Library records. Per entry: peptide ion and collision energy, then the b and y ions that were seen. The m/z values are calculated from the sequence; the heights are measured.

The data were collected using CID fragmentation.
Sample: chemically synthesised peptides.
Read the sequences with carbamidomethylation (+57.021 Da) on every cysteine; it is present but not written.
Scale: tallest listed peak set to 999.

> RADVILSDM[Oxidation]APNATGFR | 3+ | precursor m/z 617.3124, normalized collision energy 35
<peaks>
peak 175.119 6 = y1
peak 190.108 2 = y3(2+)
peak 228.146 4 = b2
peak 276.150 5 = y5(2+)
peak 278.166 9 = b5(2+)
peak 322.187 57 = y2
peak 333.172 4 = y6(2+)
peak 334.708 50 = b6(2+)
peak 343.172 10 = b3
peak 378.224 18 = b7(2+)
peak 379.209 213 = y3
peak 381.698 647 = y7(2+)
peak 417.217 122 = y8(2+)
peak 435.738 23 = b8(2+)
peak 442.241 52 = b4
peak 480.257 190 = y4
peak 490.735 152 = y9(2+)
peak 509.255 502 = b9(2+)
peak 544.774 656 = b10(2+)
peak 548.248 101 = y10(2+)
peak 551.294 98 = y5
peak 555.325 230 = b5
peak 591.764 202 = y11(2+)
peak 593.300 66 = b11(2+)
peak 648.306 101 = y12(2+)
peak 650.322 39 = b12(2+)
peak 665.337 157 = y6
peak 668.409 304 = b6
peak 685.840 201 = b13(2+)
peak 704.848 23 = y13(2+)
peak 736.364 258 = b14(2+)
peak 755.441 97 = b7
peak 762.389 999 = y7
peak 764.875 94 = b15(2+)
peak 811.896 13 = y15(2+)
peak 833.426 182 = y8
peak 838.409 152 = b16(2+)
peak 847.414 3 = y16(2+)
peak 870.468 102 = b8
peak 980.462 34 = y9
peak 1017.503 89 = b9
peak 1088.541 299 = b10
peak 1095.489 25 = y10
peak 1182.521 24 = y11
peak 1299.636 2 = b12
peak 1370.673 2 = b13
</peaks>

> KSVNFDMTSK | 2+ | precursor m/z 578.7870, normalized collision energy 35
<peaks>
peak 216.134 89 = b2
peak 234.145 112 = y2
peak 291.134 19 = y5(2+)
peak 315.203 55 = b3
peak 335.193 77 = y3
peak 346.174 26 = b6(2+)
peak 429.246 27 = b4
peak 462.218 52 = b8(2+)
peak 466.233 552 = y4
peak 471.223 106 = y8(2+)
peak 505.734 160 = b9(2+)
peak 514.740 301 = y9(2+)
peak 581.260 6 = y5
peak 691.341 398 = b6
peak 728.328 254 = y6
peak 822.381 60 = b7
peak 842.371 278 = y7
peak 923.429 142 = b8
peak 941.440 311 = y8
peak 1010.461 337 = b9
peak 1028.472 999 = y9
</peaks>

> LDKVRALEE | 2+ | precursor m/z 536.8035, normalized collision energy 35
<peaks>
peak 148.060 1 = y1
peak 229.118 50 = b2
peak 277.103 42 = y2
peak 306.695 3 = b5(2+)
peak 309.166 1 = y5(2+)
peak 342.214 13 = b6(2+)
peak 357.213 40 = b3
peak 358.701 21 = y6(2+)
peak 390.187 34 = y3
peak 398.756 53 = b7(2+)
peak 422.748 999 = y7(2+)
peak 456.282 134 = b4
peak 461.224 23 = y4
peak 463.277 724 = b8(2+)
peak 480.261 313 = y8(2+)
peak 612.383 93 = b5
peak 617.325 387 = y5
peak 683.420 79 = b6
peak 716.394 443 = y6
peak 796.504 326 = b7
peak 844.489 147 = y7
peak 925.547 137 = b8
peak 959.516 46 = y8
</peaks>

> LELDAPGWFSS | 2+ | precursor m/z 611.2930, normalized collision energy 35
<peaks>
peak 193.082 18 = y2
peak 243.134 38 = b2
peak 340.150 105 = y3
peak 356.218 30 = b3
peak 471.245 155 = b4
peak 526.230 16 = y4
peak 542.282 714 = b5
peak 583.251 71 = y5
peak 639.335 27 = b6
peak 680.304 999 = y6
peak 696.356 18 = b7
peak 751.341 186 = y7
peak 866.368 38 = y8
peak 882.436 258 = b8
peak 979.452 21 = y9
peak 1029.504 115 = b9
peak 1116.536 28 = b10
</peaks>

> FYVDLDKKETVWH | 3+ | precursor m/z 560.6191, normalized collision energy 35
<peaks>
peak 271.640 1 = y4(2+)
peak 311.139 134 = b2
peak 336.161 2 = y5(2+)
peak 342.156 25 = y2
peak 400.208 16 = y6(2+)
peak 410.207 26 = b3
peak 441.224 15 = b7(2+)
peak 441.224 15 = y3
peak 464.256 219 = y7(2+)
peak 505.271 15 = b8(2+)
peak 521.769 35 = y8(2+)
peak 525.234 23 = b4
peak 542.272 81 = y4
peak 569.793 16 = b9(2+)
peak 578.311 64 = y9(2+)
peak 620.316 5 = b10(2+)
peak 635.825 256 = y10(2+)
peak 638.318 12 = b5
peak 669.851 12 = b11(2+)
peak 671.315 31 = y5
peak 685.359 999 = y11(2+)
peak 753.345 61 = b6
peak 762.890 34 = b12(2+)
peak 766.891 184 = y12(2+)
peak 799.410 16 = y6
peak 881.440 5 = b7
peak 927.505 7 = y7
peak 1009.535 7 = b8
peak 1042.532 2 = y8
</peaks>

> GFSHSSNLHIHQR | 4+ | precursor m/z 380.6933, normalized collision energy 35
<peaks>
peak 147.417 17 = y3(3+)
peak 152.092 8 = y2(2+)
peak 175.119 64 = y1
peak 185.112 121 = y4(3+)
peak 205.097 571 = b2
peak 215.098 31 = b4(2+)
peak 220.622 122 = y3(2+)
peak 230.798 35 = y5(3+)
peak 258.614 19 = b5(2+)
peak 268.493 99 = y6(3+)
peak 277.164 234 = y4(2+)
peak 292.129 36 = b3
peak 302.130 30 = b6(2+)
peak 303.178 162 = y2
peak 306.507 32 = y7(3+)
peak 323.151 50 = b9(3+)
peak 335.518 56 = y8(3+)
peak 345.693 375 = y5(2+)
peak 359.151 106 = b7(2+)
peak 360.846 60 = b10(3+)
peak 364.528 362 = y9(3+)
peak 402.235 420 = y6(2+)
peak 406.532 144 = b11(3+)
peak 410.215 815 = y10(3+)
peak 429.188 87 = b4
peak 439.225 356 = y11(3+)
peak 449.218 61 = b12(3+)
peak 459.257 389 = y7(2+)
peak 484.223 212 = b9(2+)
peak 502.773 121 = y8(2+)
peak 516.220 14 = b5
peak 540.765 40 = b10(2+)
peak 546.289 999 = y9(2+)
peak 553.320 110 = y4
peak 603.252 20 = b6
peak 609.294 29 = b11(2+)
peak 614.818 14 = y10(2+)
peak 658.334 6 = y11(2+)
peak 690.379 25 = y5
peak 717.295 28 = b7
peak 830.379 7 = b8
</peaks>

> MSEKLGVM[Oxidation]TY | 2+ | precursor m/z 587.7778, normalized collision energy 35
<peaks>
peak 182.081 120 = y1
peak 219.080 234 = b2
peak 283.129 620 = y2
peak 323.665 3 = b6(2+)
peak 348.122 202 = b3
peak 373.199 13 = b7(2+)
peak 414.220 19 = y7(2+)
peak 430.164 616 = y3
peak 446.717 182 = b8(2+)
peak 476.217 417 = b4
peak 478.742 21 = y8(2+)
peak 497.241 823 = b9(2+)
peak 522.258 114 = y9(2+)
peak 529.233 227 = y4
peak 646.323 296 = b6
peak 699.338 460 = y6
peak 745.391 929 = b7
peak 827.433 403 = y7
peak 892.427 999 = b8
peak 956.476 625 = y8
peak 993.474 301 = b9
peak 1043.508 600 = y9
</peaks>

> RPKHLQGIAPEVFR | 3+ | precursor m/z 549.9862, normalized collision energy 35
<peaks>
peak 175.119 52 = y1
peak 211.132 12 = y3(2+)
peak 254.161 134 = b2
peak 260.161 26 = b4(2+)
peak 316.703 84 = b5(2+)
peak 322.187 38 = y2
peak 324.179 253 = y5(2+)
peak 359.698 78 = y6(2+)
peak 380.732 144 = b6(2+)
peak 382.256 109 = b3
peak 409.243 122 = b7(2+)
peak 416.240 51 = y7(2+)
peak 421.256 172 = y3
peak 444.751 199 = y8(2+)
peak 465.785 472 = b8(2+)
peak 501.304 859 = b9(2+)
peak 508.780 55 = y9(2+)
peak 519.315 228 = b4
peak 549.830 6 = b10(2+)
peak 550.298 6 = y4
peak 565.322 39 = y10(2+)
peak 614.352 119 = b11(2+)
peak 632.399 160 = b5
peak 633.851 141 = y11(2+)
peak 647.351 999 = y5
peak 663.886 46 = b12(2+)
peak 697.899 34 = y12(2+)
peak 718.388 653 = y6
peak 737.420 53 = b13(2+)
peak 746.425 78 = y13(2+)
peak 760.458 48 = b6
peak 817.479 39 = b7
peak 831.472 106 = y7
peak 888.494 444 = y8
peak 930.563 50 = b8
peak 1001.600 75 = b9
peak 1016.552 60 = y9
peak 1129.636 12 = y10
peak 1266.695 3 = y11
peak 1394.790 1 = y12
</peaks>

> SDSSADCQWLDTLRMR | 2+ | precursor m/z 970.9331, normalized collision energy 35
<peaks>
peak 290.098 2 = b3
peak 306.159 21 = y2
peak 377.130 6 = b4
peak 448.167 5 = b5
peak 462.261 36 = y3
peak 545.795 20 = y8(2+)
peak 563.194 8 = b6
peak 575.345 9 = y4
peak 676.392 309 = y5
peak 689.840 665 = y10(2+)
peak 723.225 16 = b7
peak 747.353 40 = y11(2+)
peak 791.419 31 = y6
peak 818.357 13 = b14(2+)
peak 826.388 41 = y13(2+)
peak 851.284 14 = b8
peak 869.904 999 = y14(2+)
peak 883.877 12 = b15(2+)
peak 904.503 17 = y7
peak 927.417 54 = y15(2+)
peak 1037.363 26 = b9
peak 1090.583 17 = y8
peak 1150.447 15 = b10
peak 1218.641 9 = y9
peak 1265.474 67 = b11
peak 1366.522 9 = b12
peak 1378.672 5 = y10
peak 1479.606 18 = b13
peak 1493.699 3 = y11
peak 1564.736 12 = y12
peak 1635.707 8 = b14
peak 1738.800 2 = y14
peak 1766.747 21 = b15
</peaks>

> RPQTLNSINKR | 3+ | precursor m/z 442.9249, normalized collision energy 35
<peaks>
peak 127.584 1 = b2(2+)
peak 152.111 1 = y2(2+)
peak 175.119 102 = y1
peak 191.614 15 = b3(2+)
peak 209.132 38 = y3(2+)
peak 242.137 35 = b4(2+)
peak 254.161 234 = b2
peak 265.674 63 = y4(2+)
peak 298.679 55 = b5(2+)
peak 303.214 68 = y2
peak 309.190 288 = y5(2+)
peak 355.701 90 = b6(2+)
peak 366.212 238 = y6(2+)
peak 382.220 149 = b3
peak 399.217 243 = b7(2+)
peak 417.257 999 = y3
peak 422.754 100 = y7(2+)
peak 455.759 40 = b8(2+)
peak 473.277 24 = y8(2+)
peak 483.267 731 = b4
peak 512.780 7 = b9(2+)
peak 530.341 345 = y4
peak 537.307 24 = y9(2+)
peak 585.833 191 = y10(2+)
peak 596.352 481 = b5
peak 617.373 524 = y5
peak 710.394 226 = b6
peak 731.416 559 = y6
peak 797.426 213 = b7
peak 844.500 19 = y7
peak 910.510 25 = b8
peak 945.548 10 = y8
peak 1024.553 6 = b9
peak 1073.606 1 = y9
peak 1152.648 1 = b10
peak 1170.659 1 = y10
</peaks>

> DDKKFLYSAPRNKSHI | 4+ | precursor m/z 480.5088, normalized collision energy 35
<peaks>
peak 135.084 1 = y2(2+)
peak 162.101 2 = y4(3+)
peak 163.089 3 = b4(3+)
peak 178.600 9 = y3(2+)
peak 180.082 7 = b3(2+)
peak 200.115 5 = y5(3+)
peak 212.111 12 = b5(3+)
peak 231.061 122 = b2
peak 242.648 89 = y4(2+)
peak 244.129 44 = b4(2+)
peak 252.149 9 = y6(3+)
peak 269.161 64 = y2
peak 284.500 14 = y7(3+)
peak 299.669 26 = y5(2+)
peak 304.160 84 = b7(3+)
peak 308.179 20 = y8(3+)
peak 317.663 23 = b5(2+)
peak 333.171 16 = b8(3+)
peak 337.189 31 = y9(3+)
peak 356.193 85 = y3
peak 359.156 55 = b3
peak 374.205 147 = b6(2+)
peak 377.720 10 = y6(2+)
peak 389.201 52 = b10(3+)
peak 426.246 311 = y7(2+)
peak 429.239 70 = y11(3+)
peak 441.235 68 = b11(3+)
peak 455.737 108 = b7(2+)
peak 461.764 288 = y8(2+)
peak 478.261 2 = y12(3+)
peak 479.249 3 = b12(3+)
peak 484.288 30 = y4
peak 487.251 127 = b4
peak 499.253 42 = b8(2+)
peak 520.960 273 = y13(3+)
peak 521.947 264 = b13(3+)
peak 534.772 32 = b9(2+)
peak 583.298 46 = b10(2+)
peak 586.812 999 = y10(2+)
peak 598.331 120 = y5
peak 634.320 117 = b5
peak 643.354 327 = y11(2+)
peak 661.349 36 = b11(2+)
peak 716.888 108 = y12(2+)
peak 718.370 23 = b12(2+)
peak 747.404 53 = b6
peak 754.432 7 = y6
peak 780.936 111 = y13(2+)
peak 782.418 47 = b13(2+)
peak 825.934 32 = b14(2+)
peak 851.485 22 = y7
peak 894.463 2 = b15(2+)
peak 902.497 2 = y15(2+)
peak 910.467 6 = b7
peak 922.522 7 = y8
peak 997.499 2 = b8
peak 1009.554 5 = y9
peak 1068.536 3 = b9
peak 1165.589 1 = b10
peak 1172.617 1 = y10
peak 1285.701 1 = y11
</peaks>

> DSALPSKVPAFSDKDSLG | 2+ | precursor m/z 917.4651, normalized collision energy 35
<peaks>
peak 274.103 50 = b3
peak 387.187 89 = b4
peak 391.182 6 = y4
peak 470.225 2 = y9(2+)
peak 484.240 19 = b5
peak 519.277 108 = y5
peak 557.301 5 = b11(2+)
peak 568.285 7 = y11(2+)
peak 571.272 16 = b6
peak 600.817 8 = b12(2+)
peak 632.333 8 = y12(2+)
peak 634.304 51 = y6
peak 658.330 9 = b13(2+)
peak 675.849 17 = y13(2+)
peak 699.367 40 = b7
peak 721.336 134 = y7
peak 722.378 31 = b14(2+)
peak 724.375 655 = y14(2+)
peak 780.917 225 = y15(2+)
peak 798.436 775 = b8
peak 823.407 150 = b16(2+)
peak 859.952 565 = y17(2+)
peak 868.405 95 = y8
peak 879.949 181 = b17(2+)
peak 895.488 34 = b9
peak 939.442 39 = y9
peak 966.525 66 = b10
peak 1036.495 999 = y10
peak 1113.594 140 = b11
peak 1135.563 221 = y11
peak 1200.626 46 = b12
peak 1263.658 41 = y12
peak 1315.653 142 = b13
peak 1350.690 37 = y13
peak 1443.748 26 = b14
peak 1447.743 563 = y14
peak 1558.775 3 = b15
peak 1560.827 10 = y15
peak 1631.864 6 = y16
peak 1645.807 1 = b16
</peaks>

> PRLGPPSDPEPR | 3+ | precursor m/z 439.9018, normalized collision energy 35
<peaks>
peak 127.584 2 = b2(2+)
peak 175.119 29 = y1
peak 184.126 1 = b3(2+)
peak 201.111 9 = y3(2+)
peak 212.637 11 = b4(2+)
peak 249.637 432 = y4(2+)
peak 254.161 61 = b2
peak 261.163 148 = b5(2+)
peak 272.172 389 = y2
peak 307.151 93 = y5(2+)
peak 309.690 149 = b6(2+)
peak 350.667 3 = y6(2+)
peak 353.206 164 = b7(2+)
peak 367.245 42 = b3
peak 399.193 27 = y7(2+)
peak 401.214 28 = y3
peak 410.719 977 = b8(2+)
peak 424.267 119 = b4
peak 447.719 22 = y8(2+)
peak 459.246 15 = b9(2+)
peak 476.230 9 = y9(2+)
peak 498.267 999 = y4
peak 521.319 41 = b5
peak 523.767 278 = b10(2+)
peak 532.772 20 = y10(2+)
peak 610.823 12 = y11(2+)
peak 613.294 106 = y5
peak 618.372 50 = b6
peak 700.326 70 = y6
peak 705.404 54 = b7
peak 797.379 44 = y7
peak 820.431 148 = b8
peak 917.484 1 = b9
peak 1046.526 1 = b10
</peaks>

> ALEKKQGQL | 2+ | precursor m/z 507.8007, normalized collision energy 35
<peaks>
peak 185.128 588 = b2
peak 260.160 42 = y2
peak 287.171 9 = y5(2+)
peak 314.171 204 = b3
peak 317.182 40 = y3
peak 349.713 5 = b6(2+)
peak 351.219 212 = y6(2+)
peak 378.224 31 = b7(2+)
peak 415.740 537 = y7(2+)
peak 442.253 433 = b8(2+)
peak 442.266 433 = b4
peak 445.241 157 = y4
peak 472.282 625 = y8(2+)
peak 570.361 364 = b5
peak 573.336 663 = y5
peak 698.420 249 = b6
peak 701.430 999 = y6
peak 755.441 107 = b7
peak 830.473 746 = y7
peak 883.500 28 = b8
peak 943.557 17 = y8
</peaks>